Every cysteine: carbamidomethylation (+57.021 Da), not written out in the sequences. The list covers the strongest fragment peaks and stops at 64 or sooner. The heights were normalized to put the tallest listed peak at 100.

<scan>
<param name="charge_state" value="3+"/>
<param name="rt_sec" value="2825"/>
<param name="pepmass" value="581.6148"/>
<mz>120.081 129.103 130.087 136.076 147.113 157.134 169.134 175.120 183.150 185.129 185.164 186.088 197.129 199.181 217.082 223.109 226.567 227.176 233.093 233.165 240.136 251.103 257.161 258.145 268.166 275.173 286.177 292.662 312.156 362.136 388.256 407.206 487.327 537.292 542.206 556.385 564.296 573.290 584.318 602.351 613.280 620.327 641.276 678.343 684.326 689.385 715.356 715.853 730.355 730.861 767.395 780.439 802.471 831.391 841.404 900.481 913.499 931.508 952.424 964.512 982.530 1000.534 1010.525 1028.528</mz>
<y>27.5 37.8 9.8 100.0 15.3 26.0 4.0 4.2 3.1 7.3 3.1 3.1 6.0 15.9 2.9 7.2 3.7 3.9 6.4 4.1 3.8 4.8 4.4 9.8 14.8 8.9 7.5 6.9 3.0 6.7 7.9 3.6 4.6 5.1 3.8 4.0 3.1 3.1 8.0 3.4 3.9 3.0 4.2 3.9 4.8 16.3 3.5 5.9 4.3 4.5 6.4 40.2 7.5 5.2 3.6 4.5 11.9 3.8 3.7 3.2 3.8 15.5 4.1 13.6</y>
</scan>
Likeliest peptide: MPVHVNYAFM(ox)TSTTK
Posterior probability: 0.99
Chemical formula: C77H119N19O23S2; Backbone bonds with an ion: 7 of 14; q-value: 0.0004; Protein: ABC-type sugar transport system, periplasmic component (Ferpe_0452, H9UAP9); Precursor neutral mass: 1741.823 Da; Stretches of unproven order: M1-V5, T11-T14
Assignments:
120.081,F immonium
129.103,y1-H2O
130.087,y1-NH3
136.076,Y immonium
147.113,y1
537.292,y5
564.296,b5
620.327,y6-CH4SO
678.343,b6
684.326,y6
767.395,y7-CH4SO
831.391,y7
841.404,b7

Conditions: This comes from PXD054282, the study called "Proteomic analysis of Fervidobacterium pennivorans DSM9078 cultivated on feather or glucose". The analysed material came from Fervidobacterium pennivorans DSM 9078. Recorded for this sample: strain: DSM 9078; genome: CP003260. Protease for the digest: trypsin. MS used: Orbitrap Exploris 480.